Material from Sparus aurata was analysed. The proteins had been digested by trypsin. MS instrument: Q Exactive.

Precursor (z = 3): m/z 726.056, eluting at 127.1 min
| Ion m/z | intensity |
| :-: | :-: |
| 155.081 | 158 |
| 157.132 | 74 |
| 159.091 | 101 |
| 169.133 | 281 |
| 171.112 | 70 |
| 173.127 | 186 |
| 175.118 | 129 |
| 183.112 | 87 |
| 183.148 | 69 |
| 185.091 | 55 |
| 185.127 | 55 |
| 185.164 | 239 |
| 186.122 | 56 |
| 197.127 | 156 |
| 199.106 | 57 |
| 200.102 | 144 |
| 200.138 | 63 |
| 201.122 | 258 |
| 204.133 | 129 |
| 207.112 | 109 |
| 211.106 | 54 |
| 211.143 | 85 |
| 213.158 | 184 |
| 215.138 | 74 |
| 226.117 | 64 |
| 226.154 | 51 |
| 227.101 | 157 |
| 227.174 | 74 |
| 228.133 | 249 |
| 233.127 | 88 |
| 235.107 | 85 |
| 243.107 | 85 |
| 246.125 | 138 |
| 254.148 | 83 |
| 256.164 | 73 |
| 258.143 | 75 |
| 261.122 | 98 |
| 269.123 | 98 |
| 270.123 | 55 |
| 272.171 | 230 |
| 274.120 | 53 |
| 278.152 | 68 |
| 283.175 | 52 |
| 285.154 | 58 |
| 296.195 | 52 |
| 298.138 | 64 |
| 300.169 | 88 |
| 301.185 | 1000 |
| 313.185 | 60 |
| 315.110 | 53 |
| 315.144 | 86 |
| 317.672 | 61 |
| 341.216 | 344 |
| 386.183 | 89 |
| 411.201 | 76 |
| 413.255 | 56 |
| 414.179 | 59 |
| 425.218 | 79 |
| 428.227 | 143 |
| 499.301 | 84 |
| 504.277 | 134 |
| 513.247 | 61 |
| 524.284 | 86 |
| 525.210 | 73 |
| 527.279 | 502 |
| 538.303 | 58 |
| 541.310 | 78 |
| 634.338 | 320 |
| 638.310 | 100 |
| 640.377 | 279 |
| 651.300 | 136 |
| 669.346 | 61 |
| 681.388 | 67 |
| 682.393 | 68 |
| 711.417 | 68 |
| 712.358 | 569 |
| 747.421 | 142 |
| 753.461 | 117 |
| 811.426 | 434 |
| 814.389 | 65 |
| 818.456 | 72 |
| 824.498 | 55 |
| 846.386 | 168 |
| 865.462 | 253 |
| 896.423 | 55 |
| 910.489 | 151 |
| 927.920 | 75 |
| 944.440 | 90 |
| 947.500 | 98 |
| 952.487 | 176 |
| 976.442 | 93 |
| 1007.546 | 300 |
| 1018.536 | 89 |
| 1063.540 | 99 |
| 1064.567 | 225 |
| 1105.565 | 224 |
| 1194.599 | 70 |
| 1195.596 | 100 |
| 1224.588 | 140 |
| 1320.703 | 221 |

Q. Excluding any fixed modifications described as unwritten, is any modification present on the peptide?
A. Yes, it is modified: carbamidomethylation on C9.

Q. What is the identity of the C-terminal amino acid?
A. It is lysine (K).

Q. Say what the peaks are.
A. y2 (204.13); y3 (301.19); y5 (527.28); y7 (712.36); y8 (811.43); y9 (910.49); y10 (1007.55); y10++ (504.28); y11 (1064.57); y12 (1224.59); b2 (213.16); b3 (341.22); b5 (640.38); b6 (753.46); b7 (824.50); y2-H2O (186.12); y3-H2O (283.18); y6-NH3 (638.31); a2 (185.16); internal GPV (254.15); internal VVG (256.16); internal VGQ (285.15); internal PVV (296.20); internal IAQ (313.19); internal C[Carbamidomethyl]GP (315.11); internal WII (413.26); internal C[Carbamidomethyl]GPV (414.18); internal QWI (428.23); internal QWII (541.31); W immonium (159.09)

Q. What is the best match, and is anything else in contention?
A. LVQWIIAQC[Carbamidomethyl]GPVVGQPEPGK, probability 99%